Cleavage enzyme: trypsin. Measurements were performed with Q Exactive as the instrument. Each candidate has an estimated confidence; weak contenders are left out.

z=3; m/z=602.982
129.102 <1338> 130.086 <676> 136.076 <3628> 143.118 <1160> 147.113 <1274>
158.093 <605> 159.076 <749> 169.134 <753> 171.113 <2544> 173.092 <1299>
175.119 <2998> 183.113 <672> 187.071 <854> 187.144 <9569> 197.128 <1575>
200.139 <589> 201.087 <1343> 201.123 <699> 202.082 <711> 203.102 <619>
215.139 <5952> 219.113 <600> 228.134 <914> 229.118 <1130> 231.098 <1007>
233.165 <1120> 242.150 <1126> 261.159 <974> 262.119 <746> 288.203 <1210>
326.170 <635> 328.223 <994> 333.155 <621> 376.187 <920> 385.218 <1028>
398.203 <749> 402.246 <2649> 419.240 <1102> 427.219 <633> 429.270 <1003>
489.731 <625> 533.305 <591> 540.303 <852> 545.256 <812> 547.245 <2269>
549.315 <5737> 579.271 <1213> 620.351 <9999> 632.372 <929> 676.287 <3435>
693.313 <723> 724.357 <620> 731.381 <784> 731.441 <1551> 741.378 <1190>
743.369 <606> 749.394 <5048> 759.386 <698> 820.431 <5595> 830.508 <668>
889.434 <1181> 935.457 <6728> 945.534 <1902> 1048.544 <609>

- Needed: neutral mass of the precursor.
  Multiplying (m/z − 1.00728) by 3 gives a neutral mass of 1805.924 Da.

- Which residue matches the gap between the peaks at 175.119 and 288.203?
  A residue mass of 113.084, that of leucine or isoleucine (L/I), matches the observed gap of 113.084.

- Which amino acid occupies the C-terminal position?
  Arginine [R].

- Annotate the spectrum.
  175.119 = y1; 288.203 = y2; 402.246 = y3; 549.315 = y4; 620.351 = y5; 749.394 = y6; 820.431 = y7; 935.457 = y8; 1048.544 = y9; 215.139 = b2; 328.223 = b3; 429.270 = b4; 759.386 = b7; 158.093 = y1-NH3; 385.218 = y3-NH3; 731.381 = y6-H2O; 197.128 = b2-H2O; 540.303 = b5-H2O; 741.378 = b7-H2O; 187.144 = a2; 159.076 = int DA-CO; 173.092 = int AE-CO; 187.071 = int DA; 200.139 = int NI-CO; 201.087 = int AE; 201.123 = int ID-CO; 202.082 = int SN; 203.102 = int TE-CO; 219.113 = int AF; 228.134 = int NI; 229.118 = int ID; 231.098 = int TE; 262.119 = int FN; 333.155 = int AFN

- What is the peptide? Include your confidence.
  1. TLLTESNIDAEAFNLR, probability 99%

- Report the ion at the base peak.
  m/z 620.351 is assigned as y5, that is, the last 5 residues (AFNLR), charge 1+.

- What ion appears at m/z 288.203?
  m/z 288.203, ion y2, the last 2 residues (LR), charge 1+.